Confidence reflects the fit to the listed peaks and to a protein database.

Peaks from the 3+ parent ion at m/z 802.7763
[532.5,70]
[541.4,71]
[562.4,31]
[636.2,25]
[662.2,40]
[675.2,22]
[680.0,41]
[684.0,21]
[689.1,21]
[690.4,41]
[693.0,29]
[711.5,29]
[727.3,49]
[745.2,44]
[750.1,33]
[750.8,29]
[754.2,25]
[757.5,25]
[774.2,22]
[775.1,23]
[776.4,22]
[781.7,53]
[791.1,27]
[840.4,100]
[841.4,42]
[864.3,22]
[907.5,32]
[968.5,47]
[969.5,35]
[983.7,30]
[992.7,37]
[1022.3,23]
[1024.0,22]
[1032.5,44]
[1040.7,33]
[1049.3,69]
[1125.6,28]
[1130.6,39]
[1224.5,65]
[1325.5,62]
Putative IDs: {"RSVPTWLKLTSDDVKEQIYK": "99%"}
Explained intensity: 62%
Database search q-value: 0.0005
Protein match: Small ribosomal subunit protein uS15 (RPS13, P62277)
Protein positions: 20-39
Observed mass: 2405.307 Da
Order taken from the database: S2-V3, P4-W6, L7-K8, S11-D12, V14-K15, E16-Q17
Fragment ions: 541.4 = b9^2 or b5, 662.2 = b17^3, 684.0 = b12-H2O^2, 693.0 = b12^2, 727.3 = b6, 750.1 = b13^2, 754.2 = b19^3, 775.1 = y13-H2O^2, 791.1 = b14-H2O^2, 840.4 = b7 or y14^2, 864.3 = b15^2, 907.5 = y7, 968.5 = b8, 969.5 = b8 M+1, 992.7 = b17^2, 1022.3 = y8, 1024.0 = y17-NH3^2 or y17-H2O^2, 1032.5 = y17^2, 1049.3 = b18^2, 1125.6 = y19^2, 1130.6 = b19^2, 1224.5 = y10, 1325.5 = y11

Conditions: The material is from Homo sapiens. The sample: material: cultured cells; health: colorectal cancer; mixed cell lines: SW480 (non-metastatic) and SW620 (metastatic). Protein digestion was performed with trypsin. Spectra from LTQ Orbitrap Velos. MS2 resolution: low (0.5 m/z tolerance).